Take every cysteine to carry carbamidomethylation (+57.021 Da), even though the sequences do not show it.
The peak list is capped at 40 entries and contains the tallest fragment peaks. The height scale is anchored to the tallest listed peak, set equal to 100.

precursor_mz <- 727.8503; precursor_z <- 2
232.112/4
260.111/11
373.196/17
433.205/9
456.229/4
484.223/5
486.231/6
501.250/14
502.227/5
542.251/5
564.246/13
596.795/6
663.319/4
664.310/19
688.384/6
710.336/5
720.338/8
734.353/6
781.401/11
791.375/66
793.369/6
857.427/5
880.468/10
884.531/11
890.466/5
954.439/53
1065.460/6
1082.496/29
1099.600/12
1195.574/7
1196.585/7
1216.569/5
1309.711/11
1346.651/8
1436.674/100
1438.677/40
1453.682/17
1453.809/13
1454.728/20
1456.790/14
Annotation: 433.205: y3; 564.246: y4; 663.319: y5; 734.353: y6; 791.375: y7; 954.439: y8; 1082.496: y9; 1195.574: y10; 260.111: b2; 373.196: b3; 501.250: b4; 664.310: b5; 1065.460: y9-NH3; 484.223: b4-NH3; 232.112: a2; 1196.585: y10 isotope
Assignment: QMIQYGAVMEER
Reliability: 90%
Modified residues: none
Chemical formula: C61H99N17O20S2
Calculated mass: 1453.6694 Da
Error: +11.5 ppm
Intensity explained: 45%
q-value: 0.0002
Measured neutral mass: 1453.686 Da
Order taken from the database: Q1-M2, E10-R12

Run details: Protein cleavage by trypsin. Acquisition instrument: timsTOF Pro.